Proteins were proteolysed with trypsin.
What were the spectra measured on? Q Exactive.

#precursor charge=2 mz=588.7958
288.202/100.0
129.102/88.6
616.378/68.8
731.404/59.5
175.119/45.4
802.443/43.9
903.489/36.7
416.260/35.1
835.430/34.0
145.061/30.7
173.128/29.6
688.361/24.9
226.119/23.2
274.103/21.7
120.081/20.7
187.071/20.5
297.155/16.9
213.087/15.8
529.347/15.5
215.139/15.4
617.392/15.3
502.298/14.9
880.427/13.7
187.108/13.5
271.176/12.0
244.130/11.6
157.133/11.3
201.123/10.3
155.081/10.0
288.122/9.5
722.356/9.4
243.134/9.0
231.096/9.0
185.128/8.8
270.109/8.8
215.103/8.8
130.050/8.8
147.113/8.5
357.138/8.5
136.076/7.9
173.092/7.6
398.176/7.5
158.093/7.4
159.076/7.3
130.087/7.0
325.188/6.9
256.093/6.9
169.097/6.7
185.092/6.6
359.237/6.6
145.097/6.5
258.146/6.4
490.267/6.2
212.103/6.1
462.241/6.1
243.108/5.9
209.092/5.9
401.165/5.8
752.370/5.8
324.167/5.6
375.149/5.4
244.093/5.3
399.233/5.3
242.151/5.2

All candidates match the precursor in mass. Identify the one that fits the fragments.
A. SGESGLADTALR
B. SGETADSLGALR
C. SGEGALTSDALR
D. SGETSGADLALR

Option B.

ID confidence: near certain
Assigned peaks: y2 288.20, y6 616.38, y7 731.40, y1 175.12, y8 802.44, y9 903.49, y4 416.26, b2 145.06, int(SL-CO) 173.13, b3 274.10, int(GE) 187.07, int(ET-H2O) 213.09, y5 529.35, y2-NH3 271.18, int(AL-CO) 157.13, int(SL) 201.12, int(TA-H2O) 155.08, int(GET) 288.12, int(ET) 231.10, int(AL) 185.13, int(GET-H2O) 270.11, b4-H2O 357.14, int(TA) 173.09, y1-NH3 158.09, int(GE-CO) 159.08, b3-H2O 256.09, y3 359.24, int(TA-CO) 145.10, int(SLG) 258.15, b4 375.15, y4-NH3 399.23, int(LGA) 242.15